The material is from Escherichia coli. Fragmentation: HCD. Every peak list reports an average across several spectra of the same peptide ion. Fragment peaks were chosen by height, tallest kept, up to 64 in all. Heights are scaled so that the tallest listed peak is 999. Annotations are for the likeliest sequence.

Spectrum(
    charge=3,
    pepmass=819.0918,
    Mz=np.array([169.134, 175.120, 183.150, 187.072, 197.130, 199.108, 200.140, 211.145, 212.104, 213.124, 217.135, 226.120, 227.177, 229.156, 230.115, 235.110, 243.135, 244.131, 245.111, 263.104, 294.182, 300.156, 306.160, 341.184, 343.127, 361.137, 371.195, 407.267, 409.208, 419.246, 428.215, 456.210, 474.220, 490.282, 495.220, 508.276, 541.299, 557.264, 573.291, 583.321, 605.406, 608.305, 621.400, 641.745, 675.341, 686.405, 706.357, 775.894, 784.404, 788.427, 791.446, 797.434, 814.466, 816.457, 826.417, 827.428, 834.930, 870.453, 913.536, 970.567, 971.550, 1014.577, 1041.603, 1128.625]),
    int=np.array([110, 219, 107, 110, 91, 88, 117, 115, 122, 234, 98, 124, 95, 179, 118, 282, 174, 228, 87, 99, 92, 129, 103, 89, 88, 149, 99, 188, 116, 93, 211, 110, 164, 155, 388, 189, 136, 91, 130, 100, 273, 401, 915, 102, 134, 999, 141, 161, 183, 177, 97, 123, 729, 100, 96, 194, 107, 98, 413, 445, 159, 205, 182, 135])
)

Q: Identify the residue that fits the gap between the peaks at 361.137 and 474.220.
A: Peak-to-peak difference 113.083; matches leucine or isoleucine (L/I), residue mass 113.084.

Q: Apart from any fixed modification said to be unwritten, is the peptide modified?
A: No.

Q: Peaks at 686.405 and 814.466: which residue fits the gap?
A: They sit 128.061 apart, and that matches glutamine (Q) (residue mass 128.059).

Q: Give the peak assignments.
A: 686.405 -> y6; 814.466 -> y7; 913.536 -> y8; 175.120 -> y1; 1014.577 -> y9; 784.404 -> y14^2; 474.220 -> b5; 775.894 -> y14-17^2; 490.282 -> y4; 361.137 -> b4; 1128.625 -> y10; 573.291 -> b6; 300.156 -> internal-GEL; 797.434 -> y7-17; 456.210 -> b5-18; 834.930 -> y15^2; 306.160 -> y2; 870.453 -> b9-18; 826.417 -> y15-17^2; 419.246 -> y3; 343.127 -> b4-18

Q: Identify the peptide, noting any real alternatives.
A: SSGELVTLTPNNNNTVQPVALMR
Est. probability: 0.99

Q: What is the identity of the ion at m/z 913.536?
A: m/z: 913.536 | Ion: y8 | Description: the last 8 residues (VQPVALMR), charge 1+

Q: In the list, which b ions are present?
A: b4, b5 and b6.

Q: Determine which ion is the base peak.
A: The annotation at m/z 686.405 is y6, which stands for the last 6 residues (PVALMR), charge 1+.